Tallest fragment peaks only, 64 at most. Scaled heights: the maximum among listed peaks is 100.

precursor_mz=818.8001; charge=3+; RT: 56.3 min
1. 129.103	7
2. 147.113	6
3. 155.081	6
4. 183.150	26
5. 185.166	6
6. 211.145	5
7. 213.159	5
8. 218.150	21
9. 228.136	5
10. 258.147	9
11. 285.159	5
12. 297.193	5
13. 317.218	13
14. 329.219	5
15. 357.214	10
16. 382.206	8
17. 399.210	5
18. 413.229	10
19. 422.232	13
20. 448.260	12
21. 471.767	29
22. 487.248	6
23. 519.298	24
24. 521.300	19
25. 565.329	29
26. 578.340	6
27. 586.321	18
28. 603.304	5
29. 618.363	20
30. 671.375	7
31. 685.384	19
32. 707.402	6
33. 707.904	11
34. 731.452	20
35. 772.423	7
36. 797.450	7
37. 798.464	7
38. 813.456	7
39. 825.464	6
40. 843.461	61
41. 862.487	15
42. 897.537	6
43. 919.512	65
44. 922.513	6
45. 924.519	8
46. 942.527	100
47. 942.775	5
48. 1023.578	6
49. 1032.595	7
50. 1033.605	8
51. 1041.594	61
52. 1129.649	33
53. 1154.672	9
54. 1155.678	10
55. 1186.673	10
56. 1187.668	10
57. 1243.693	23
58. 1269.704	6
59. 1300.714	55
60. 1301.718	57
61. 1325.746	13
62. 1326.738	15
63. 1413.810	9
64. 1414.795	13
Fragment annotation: 129.10 is y1-18; 147.11 is y1; 155.08 is internal-GP; 183.15 is internal-PI-28; 185.17 is internal-LV-28; 211.15 is internal-PI; 213.16 is internal-LV; 218.15 is y2; 228.14 is internal-LGG; 258.15 is b3; 317.22 is y3; 329.22 is a4; 357.21 is b4; 399.21 is internal-PIGM; 413.23 is b9-18(2+); 422.23 is b9(2+); 448.26 is y4; 471.77 is b10(2+); 519.30 is y5; 521.30 is b11(2+); 565.33 is y11(2+); 618.36 is y6; 671.38 is b7; 707.40 is y15(2+); 731.45 is y7; 772.42 is b8; 843.46 is b9; 862.49 is y8; 919.51 is y9; 924.52 is b10-18; 942.53 is b10; 1023.58 is b11-18; 1032.60 is y10; 1033.61 is y10 13C; 1041.59 is b11; 1129.65 is y11; 1154.67 is b12; 1155.68 is y24(2+); 1186.67 is y12; 1187.67 is y12 13C; 1243.69 is y13; 1300.71 is y14; 1301.72 is y14 13C; 1325.75 is b15; 1326.74 is b15 13C; 1413.81 is y15
Match: SGLVKGETAVVLGGGPIGMLVAMVAK
Confidence in the match: 99%
Modified residues: none; Formula: C109H192N28O31S2; Mass error: +1.4 ppm; Bond coverage: 22 of 25; Protein: L-threonine 3-dehydrogenase (Celly_0408, F0RIB7); Protein positions: 156-181; Observed mass: 2453.378 Da; Residues whose order the peaks leave open: S1-G2, K5-E7

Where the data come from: Organisms in this study: Cellulophaga lytica and Pseudosulfitobacter pseudonitzschiae. Recorded for this sample: material: cells from agar colonies; medium: RMAR agar (1.2% agar). Peptides were generated by digestion with trypsin. Spectra from Orbitrap Exploris 480, fragmentation method HCD.